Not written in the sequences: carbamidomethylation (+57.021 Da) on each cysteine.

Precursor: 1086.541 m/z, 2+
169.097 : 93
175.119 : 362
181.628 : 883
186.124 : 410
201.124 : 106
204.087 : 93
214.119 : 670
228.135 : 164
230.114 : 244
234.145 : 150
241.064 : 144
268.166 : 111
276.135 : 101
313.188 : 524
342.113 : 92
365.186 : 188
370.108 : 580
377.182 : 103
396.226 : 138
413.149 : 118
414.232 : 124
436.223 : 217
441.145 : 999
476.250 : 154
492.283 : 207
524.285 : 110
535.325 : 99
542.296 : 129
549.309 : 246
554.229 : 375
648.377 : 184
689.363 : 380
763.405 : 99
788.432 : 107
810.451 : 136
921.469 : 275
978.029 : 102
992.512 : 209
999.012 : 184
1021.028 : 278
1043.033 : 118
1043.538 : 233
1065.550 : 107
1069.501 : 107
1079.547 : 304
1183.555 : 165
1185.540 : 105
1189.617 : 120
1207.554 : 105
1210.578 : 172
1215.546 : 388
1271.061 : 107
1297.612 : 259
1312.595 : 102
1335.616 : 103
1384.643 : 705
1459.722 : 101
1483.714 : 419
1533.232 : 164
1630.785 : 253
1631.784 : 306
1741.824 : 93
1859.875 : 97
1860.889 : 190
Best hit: NVVTQFVSSMSASADVLAMSK, very strong
Formula: C92H154N24O32S2 | Organism: Cricetulus griseus | Observed mass: 2171.067 Da | Residues whose order the peaks leave open: N1-V2, S13-A14, S20-K21
Fragment annotation: a(2) at 186.12 | internal VT at 201.12 | b(2) at 214.12 | internal TQ at 230.11 | y(2) at 234.15 | internal QF at 276.14 | b(3) at 313.19 | y(3) at 365.19 | internal TQF at 377.18 | b(4)-H2O at 396.23 | b(4) at 414.23 | y(4) at 436.22 | internal VTQF at 476.25 | b(5)-H2O at 524.29 | b(5) at 542.30 | y(5) at 549.31 | y(6) at 648.38 | b(6) at 689.36 | y(7) at 763.41 | b(7) at 788.43 | y(9) at 921.47 | y(10) at 992.51 | y(11) at 1079.55 | y(12) at 1210.58 | y(13) at 1297.61 | y(14) at 1384.64 | y(15) at 1483.71 | y(16) at 1630.79 | y(16) isotope at 1631.78 | y(17)-NH3 at 1741.82 | y(18) at 1859.88 | y(18) isotope at 1860.89

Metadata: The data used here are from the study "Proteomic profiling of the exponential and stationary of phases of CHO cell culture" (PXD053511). The sample under study is from Cricetulus griseus. Conditions of this sample: strain: CHO-K1GS (non-antibody producing); material: cell pellet; medium: CD FortiCHO with 4 mM L-glutamine; treatment: cycloheximide before harvest; dose: 100 µg/ml for 5 min; time: 96 h (exponential phase). The protease here was trypsin. The instrument in this experiment was Orbitrap Eclipse; ions were fragmented by HCD.